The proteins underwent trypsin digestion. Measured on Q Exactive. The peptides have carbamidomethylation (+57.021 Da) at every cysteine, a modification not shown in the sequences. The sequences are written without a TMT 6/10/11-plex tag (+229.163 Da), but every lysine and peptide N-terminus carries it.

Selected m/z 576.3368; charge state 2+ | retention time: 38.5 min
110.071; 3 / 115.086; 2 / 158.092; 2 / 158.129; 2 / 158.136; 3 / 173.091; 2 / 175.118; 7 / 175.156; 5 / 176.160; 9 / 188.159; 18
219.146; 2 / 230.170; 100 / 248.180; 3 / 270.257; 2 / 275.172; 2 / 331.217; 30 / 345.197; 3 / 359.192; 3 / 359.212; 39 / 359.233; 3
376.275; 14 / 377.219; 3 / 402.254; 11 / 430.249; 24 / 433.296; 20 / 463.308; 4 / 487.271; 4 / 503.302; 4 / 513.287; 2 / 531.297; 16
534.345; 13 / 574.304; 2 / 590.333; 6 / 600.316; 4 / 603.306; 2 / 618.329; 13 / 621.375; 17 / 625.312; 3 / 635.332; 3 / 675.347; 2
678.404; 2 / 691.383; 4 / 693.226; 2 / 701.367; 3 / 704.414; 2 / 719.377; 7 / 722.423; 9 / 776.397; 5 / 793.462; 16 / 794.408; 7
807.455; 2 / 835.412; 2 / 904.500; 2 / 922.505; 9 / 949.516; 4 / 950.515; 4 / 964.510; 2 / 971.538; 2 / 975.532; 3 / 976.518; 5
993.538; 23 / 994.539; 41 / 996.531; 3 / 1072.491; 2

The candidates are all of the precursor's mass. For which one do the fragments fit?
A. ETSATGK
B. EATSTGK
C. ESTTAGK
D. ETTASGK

Option B. Matched b and y ion counts: 8 for A, 12 for B, 6 for C and 6 for D.

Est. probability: 99%
Peak identities:
- 173.091: int. AT
- 230.170: tag ion
- 331.217: a_1
- 359.212: b_1
- 376.275: y_1
- 402.254: a_2
- 430.249: b_2
- 433.296: y_2
- 503.302: a_3
- 513.287: b_3-H2O
- 531.297: b_3
- 534.345: y_3
- 590.333: a_4
- 600.316: b_4-H2O
- 618.329: b_4
- 621.375: y_4
- 691.383: a_5
- 701.367: b_5-H2O
- 704.414: y_5-H2O
- 719.377: b_5
- 722.423: y_5
- 776.397: b_6
- 793.462: y_6